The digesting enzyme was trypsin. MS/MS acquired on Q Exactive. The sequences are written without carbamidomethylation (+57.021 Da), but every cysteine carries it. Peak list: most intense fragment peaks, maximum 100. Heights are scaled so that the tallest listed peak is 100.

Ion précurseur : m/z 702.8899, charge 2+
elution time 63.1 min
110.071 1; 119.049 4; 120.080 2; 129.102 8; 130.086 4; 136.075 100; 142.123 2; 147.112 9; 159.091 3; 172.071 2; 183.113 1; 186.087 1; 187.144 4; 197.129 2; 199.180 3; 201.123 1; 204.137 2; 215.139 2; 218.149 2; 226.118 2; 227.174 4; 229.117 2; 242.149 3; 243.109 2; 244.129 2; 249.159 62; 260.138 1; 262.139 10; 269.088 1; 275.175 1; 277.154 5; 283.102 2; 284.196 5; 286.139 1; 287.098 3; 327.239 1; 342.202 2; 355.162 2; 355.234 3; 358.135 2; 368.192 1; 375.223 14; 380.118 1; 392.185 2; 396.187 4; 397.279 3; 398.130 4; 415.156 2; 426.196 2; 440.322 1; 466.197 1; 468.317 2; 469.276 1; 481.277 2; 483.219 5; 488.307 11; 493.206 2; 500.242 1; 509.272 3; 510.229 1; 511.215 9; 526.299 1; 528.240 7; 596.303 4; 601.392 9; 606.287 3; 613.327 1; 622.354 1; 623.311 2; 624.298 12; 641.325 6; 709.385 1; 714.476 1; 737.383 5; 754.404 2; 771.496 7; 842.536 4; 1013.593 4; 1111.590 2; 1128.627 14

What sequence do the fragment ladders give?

The precursor ion (m/z 702.8899, charge 2+) has a neutral mass of 1403.765 Da.

The y series goes from the C-terminus, and its starting value is water plus a proton (19.018):
y1 147.112: +128.094 = K
y2 262.139: +115.027 = D
y3 375.223: +113.084 = L/I
y4 488.307: +113.084 = L/I
y5 601.392: +113.085 = L/I
y6 714.476: +113.084 = L/I
y7 771.496: +57.020 = G
y8 842.536: +71.040 = A
y10 1013.593: +171.057 = a gap consistent with G + N
y11 1128.627: +115.034 = D
From the last y ion up to MH+: 276.15 = a gap consistent with L/I + Y

b fragments, read from the N-terminus, starting with one proton (1.007):
b2 277.154: +276.147 = a gap consistent with L/I + Y
b3 392.185: +115.031 = D

From these steps alone: [276.147 Da]D[171.057 Da]AGLLLLDK. Any L could be I.

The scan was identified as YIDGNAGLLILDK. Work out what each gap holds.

- YI: calculated 276.147, observed 276.147
- GN: calculated 171.064, observed 171.057
Calculated mass 1403.766 Da; observed 1403.765 Da.

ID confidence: almost certain, 99%
Peak identities: {"y1-H2O": 129.10, "y1-NH3": 130.09, "Y immonium": 136.08, "y1": 147.11, "internal-GN": 172.07, "internal-NA": 186.09, "internal-LL-CO": 199.18, "internal-ID-CO": 201.12, "internal-LL": 227.17, "internal-ID": 229.12, "internal-AGL": 242.15, "internal-GNA": 243.11, "y2-H2O": 244.13, "a2": 249.16, "y2": 262.14, "b2": 277.15, "internal-GLL": 284.20, "internal-IDG": 286.14, "internal-DGN": 287.10, "internal-ILD": 342.20, "internal-AGLL": 355.23, "internal-DGNA": 358.14, "y3": 375.22, "b3": 392.19, "internal-GLLI": 397.28, "y4": 488.31, "y5": 601.39, "y6": 714.48, "y7": 771.50, "y8": 842.54, "y10": 1013.59, "y11-NH3": 1111.59, "y11": 1128.63}